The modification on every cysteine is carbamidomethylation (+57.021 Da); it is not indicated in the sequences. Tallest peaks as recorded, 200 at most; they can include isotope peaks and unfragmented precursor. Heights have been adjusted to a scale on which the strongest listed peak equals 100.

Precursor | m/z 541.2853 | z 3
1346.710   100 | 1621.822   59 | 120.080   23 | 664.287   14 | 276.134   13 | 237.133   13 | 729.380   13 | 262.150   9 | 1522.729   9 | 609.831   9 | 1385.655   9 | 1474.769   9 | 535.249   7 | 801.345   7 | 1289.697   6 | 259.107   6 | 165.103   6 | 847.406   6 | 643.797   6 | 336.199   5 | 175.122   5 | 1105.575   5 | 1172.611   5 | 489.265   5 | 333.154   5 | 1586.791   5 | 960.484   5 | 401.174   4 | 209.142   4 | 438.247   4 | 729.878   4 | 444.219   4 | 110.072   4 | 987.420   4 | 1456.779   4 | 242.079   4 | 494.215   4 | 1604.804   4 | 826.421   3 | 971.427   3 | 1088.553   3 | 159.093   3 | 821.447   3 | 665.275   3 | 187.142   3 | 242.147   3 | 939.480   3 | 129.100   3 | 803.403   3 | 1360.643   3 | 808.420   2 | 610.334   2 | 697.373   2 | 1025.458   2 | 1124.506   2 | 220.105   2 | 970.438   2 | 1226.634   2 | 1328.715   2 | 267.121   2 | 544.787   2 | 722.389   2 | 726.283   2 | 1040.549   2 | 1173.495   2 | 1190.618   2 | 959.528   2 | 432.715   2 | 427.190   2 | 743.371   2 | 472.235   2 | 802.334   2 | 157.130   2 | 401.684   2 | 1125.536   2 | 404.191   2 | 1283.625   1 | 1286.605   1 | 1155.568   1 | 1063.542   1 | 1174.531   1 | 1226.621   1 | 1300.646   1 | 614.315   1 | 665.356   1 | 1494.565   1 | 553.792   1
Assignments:
ion	m/z
immonium F	120.08
y1	175.12
int. LQ	242.15
b2-NH3	259.11
b2	276.13
b3	333.15
b4	404.19
y4-NH3	427.19
y7^2	432.72
y4	444.22
y8^2	489.27
y10^2	609.83
y10^2 M+1	610.33
y12-NH3^2	665.36
y13-NH3^2	729.38
y13-NH3^2 M+1	729.88
y7-NH3	847.41
y8-NH3	960.48
y9-NH3	1088.55
y9	1105.58
y11	1289.70
y12-H2O	1328.72
y12	1346.71
y13-H2O	1456.78
y13	1474.77
Peptide candidates:
1. FQGALQLTYRPGDR | 99%
PTMs: none
Chemical formula: C72H112N22O21
Share of listed intensity explained: 47%
Precursor neutral mass: 1620.834 Da

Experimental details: Organism of origin: Sus scrofa domesticus. Sample conditions: material: spermatozoa. The peptides result from digestion with trypsin. Data acquired on TripleTOF 5600.